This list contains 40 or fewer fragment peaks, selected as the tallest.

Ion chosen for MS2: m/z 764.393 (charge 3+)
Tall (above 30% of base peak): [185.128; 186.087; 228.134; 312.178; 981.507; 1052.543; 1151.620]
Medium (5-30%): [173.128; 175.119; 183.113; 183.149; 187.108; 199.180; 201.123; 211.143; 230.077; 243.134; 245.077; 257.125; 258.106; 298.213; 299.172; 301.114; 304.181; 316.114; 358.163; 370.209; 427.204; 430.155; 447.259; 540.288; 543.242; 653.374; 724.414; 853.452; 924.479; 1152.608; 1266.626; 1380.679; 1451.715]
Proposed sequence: ALINADELANDVAGAEALLDRH
Assignment confidence: 99%
Mods: none
Formula: C97H159N29O35
Explained intensity: 77%
Bonds covered: 15 of 21
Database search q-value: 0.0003
Specificity: one end was not made by the enzyme
Residues whose order the peaks leave open: A1-L2, N4-L8, R21-H22
Assigned peaks: 1052.543 y10 | 185.128 b2 | 981.507 y9 | 312.178 y2 | 186.087 NA internal | 228.134 IN internal | 1151.620 y11 | 724.414 y6 | 853.452 y7 | 540.288 y4 | 1380.679 y13 | 1451.715 y14 | 301.114 NAD internal | 653.374 y5 | 427.204 y3 | 258.106 GAE internal | 245.077 DE internal | 1266.626 y12 | 430.155 NADE internal | 230.077 ND internal | 924.479 y8 | 298.213 b3 | 299.172 INA internal | 243.134 EL internal | 316.114 ADE internal

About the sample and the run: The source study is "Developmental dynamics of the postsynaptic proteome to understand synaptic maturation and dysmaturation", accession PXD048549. Species in the dataset: Callithrix jacchus and Mus musculus. Experimental condition: health: normal; time: adult; extract: postsynaptic density fraction. Protein cleavage by trypsin. Instrument: Q Exactive HF-X, HCD.